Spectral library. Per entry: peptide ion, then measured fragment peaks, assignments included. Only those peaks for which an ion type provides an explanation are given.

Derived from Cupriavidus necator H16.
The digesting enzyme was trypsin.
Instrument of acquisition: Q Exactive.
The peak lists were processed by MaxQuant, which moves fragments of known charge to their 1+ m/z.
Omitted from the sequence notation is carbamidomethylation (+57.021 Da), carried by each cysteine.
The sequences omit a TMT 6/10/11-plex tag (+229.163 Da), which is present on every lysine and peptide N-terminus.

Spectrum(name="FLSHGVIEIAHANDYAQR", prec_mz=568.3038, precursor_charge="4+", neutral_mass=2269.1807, msms={101.07: (2.3, "imm. Q"), 110.07: (100.0, "imm. H"), 112.09: (3.3, "imm. R-NH3"), 120.08: (7.1, "imm. F"), 136.08: (10.9, "imm. Y"), 158.09: (3.2, "y1-NH3"), 175.12: (15.7, "y1"), 181.11: (4.2, "int(AH-CO)"), 209.10: (5.8, "int(AH)"), 215.14: (3.7, "int(IE-CO)"), 230.17: (18.1, "cleaved tag"), 243.14: (7.2, "int(IE)"), 270.18: (3.7, "int(GVI)"), 286.15: (2.7, "y2-NH3"), 374.22: (3.1, "y3"), 377.24: (9.9, "b1"), 399.23: (2.7, "int(GVIE)"), 490.33: (11.0, "b2"), 537.28: (14.9, "y4"), 549.36: (3.2, "a3"), 559.35: (7.7, "b3-H2O"), 577.36: (26.1, "b3"), 652.31: (5.0, "y5"), 686.42: (12.2, "a4"), 696.41: (5.2, "b4-H2O"), 714.42: (19.9, "b4"), 743.44: (2.9, "a5"), 749.32: (2.3, "y6-NH3"), 753.43: (2.3, "b5-H2O"), 766.35: (14.0, "y6"), 771.44: (47.4, "b5"), 837.39: (21.6, "y7"), 842.51: (14.4, "a6"), 870.51: (23.7, "b6"), 974.45: (14.2, "y8"), 983.59: (10.7, "b7"), 1045.48: (7.0, "y9"), 1084.64: (3.0, "a8"), 1112.64: (26.4, "b8"), 1158.57: (3.6, "y10"), 1225.72: (4.0, "b9"), 1287.61: (3.3, "y11")})
Confidence: secure, 99%

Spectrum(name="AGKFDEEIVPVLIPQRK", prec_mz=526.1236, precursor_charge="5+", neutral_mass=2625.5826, msms={102.06: (4.0, "imm. E"), 120.08: (3.2, "imm. F"), 169.13: (12.8, "int(VP-CO)"), 197.13: (11.5, "int(VP)"), 230.17: (10.1, "cleaved tag"), 310.21: (10.8, "int(IVP)"), 376.28: (5.8, "y1"), 715.49: (2.9, "b3"), 740.46: (11.4, "y4-NH3"), 757.49: (14.2, "y4"), 862.56: (3.4, "b4"), 870.58: (5.2, "y5"), 977.59: (26.9, "b5"), 983.66: (22.2, "y6"), 1078.63: (4.7, "a6"), 1082.73: (14.2, "y7"), 1106.63: (24.9, "b6"), 1179.78: (100.0, "y8"), 1207.68: (26.2, "a7"), 1235.67: (97.4, "b7"), 1278.85: (3.5, "y9"), 1320.76: (11.4, "a8"), 1348.75: (26.3, "b8")})
Confidence: secure, 99%

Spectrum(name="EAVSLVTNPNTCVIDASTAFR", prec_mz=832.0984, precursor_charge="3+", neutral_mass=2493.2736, msms={112.09: (7.6, "imm. R-NH3"), 120.08: (19.2, "imm. F"), 158.09: (9.9, "y1-NH3"), 175.12: (46.8, "y1"), 184.11: (9.7, "int(NP-CO)"), 201.12: (8.6, "int(SL)"), 212.10: (34.8, "int(NP)"), 216.10: (12.6, "int(TN)"), 230.17: (71.8, "cleaved tag"), 295.14: (13.1, "int(TNP-H2O)"), 305.16: (9.3, "y2-NH3"), 313.15: (23.5, "int(TNP)"), 331.22: (8.9, "a1"), 359.22: (22.4, "b1"), 402.26: (10.8, "a2"), 430.25: (30.4, "b2"), 501.32: (8.5, "a3"), 529.32: (50.0, "b3"), 581.31: (12.5, "y5"), 598.34: (27.2, "b4-H2O"), 616.35: (97.9, "b4"), 652.34: (70.2, "y6"), 701.44: (13.7, "a5"), 711.43: (34.4, "b5-H2O"), 729.44: (100.0, "b5"), 767.37: (54.5, "y7"), 828.51: (66.3, "b6"), 880.45: (77.6, "y8"), 911.54: (33.0, "b7-H2O"), 929.55: (27.2, "b7"), 979.52: (32.6, "y9"), 1025.58: (19.4, "b8-H2O"), 1043.60: (28.2, "b8"), 1139.55: (30.3, "y10"), 1140.65: (9.9, "b9"), 1240.60: (30.4, "y11"), 1337.62: (9.2, "y12-NH3"), 1354.65: (8.4, "y12"), 1433.69: (10.7, "y13-H2O"), 1451.70: (20.8, "y13")})
Confidence: secure, 99%

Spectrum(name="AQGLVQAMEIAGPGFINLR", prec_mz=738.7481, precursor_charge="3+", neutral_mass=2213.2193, msms={101.07: (16.4, "imm. Q"), 102.06: (8.3, "imm. E"), 104.05: (21.5, "imm. M"), 120.08: (36.1, "imm. F"), 155.08: (14.2, "int(GP)"), 158.09: (8.7, "y1-NH3"), 172.11: (6.6, "int(QA-CO)"), 175.09: (7.5, "int(AM-CO)"), 175.12: (35.7, "y1"), 200.10: (6.4, "int(QA)"), 203.09: (8.2, "int(AM)"), 228.14: (22.1, "int(VQ)"), 230.17: (62.1, "cleaved tag"), 261.09: (12.6, "int(ME)"), 288.20: (8.4, "y2"), 301.21: (7.1, "b1"), 302.15: (10.2, "int(PGF)"), 486.29: (20.1, "b3"), 571.38: (13.0, "a4"), 599.37: (74.0, "b4"), 698.44: (95.6, "b5"), 719.42: (12.5, "y6"), 816.48: (46.9, "y7"), 826.50: (66.3, "b6"), 873.50: (65.9, "y8"), 897.54: (100.0, "b7"), 944.54: (38.6, "y9"), 1028.58: (12.1, "b8"), 1057.62: (12.4, "y10"), 1157.62: (21.8, "b9"), 1186.65: (6.6, "y11")})
Confidence: secure, 99%

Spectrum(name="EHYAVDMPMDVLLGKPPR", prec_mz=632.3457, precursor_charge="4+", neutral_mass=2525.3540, msms={102.06: (4.5, "imm. E"), 104.05: (8.0, "imm. M"), 110.07: (11.2, "imm. H"), 136.08: (100.0, "imm. Y"), 143.12: (5.5, "int(AV-CO)"), 158.09: (3.6, "y1-NH3"), 171.11: (4.4, "int(AV)"), 175.12: (15.6, "y1"), 187.11: (3.4, "int(VD-CO)"), 201.11: (8.4, "int(MP-CO)"), 207.11: (3.2, "int(YA-CO)"), 215.10: (4.3, "int(VD)"), 229.10: (4.4, "int(MP)"), 230.17: (26.5, "cleaved tag"), 235.11: (3.5, "int(YA)"), 248.64: (10.5, "b2^2"), 286.14: (4.7, "int(AVD)"), 331.22: (3.2, "a1"), 344.13: (24.7, "int(DMP)"), 352.20: (6.5, "y3-NH3"), 359.21: (16.2, "b1"), 369.23: (14.2, "y3"), 443.20: (7.7, "int(VDMP)"), 468.28: (8.2, "a2"), 496.27: (74.4, "b2"), 659.34: (56.4, "b3"), 730.38: (64.8, "b4"), 783.51: (22.9, "y5"), 801.45: (4.1, "a5"), 829.44: (7.7, "b5"), 896.59: (19.1, "y6"), 944.47: (70.0, "b6"), 1009.68: (20.8, "y7"), 1108.74: (34.1, "y8"), 1223.77: (25.4, "y9"), 1354.81: (19.7, "y10"), 1451.86: (70.6, "y11"), 1582.90: (11.0, "y12"), 1697.93: (11.0, "y13")})
Confidence: secure, 99%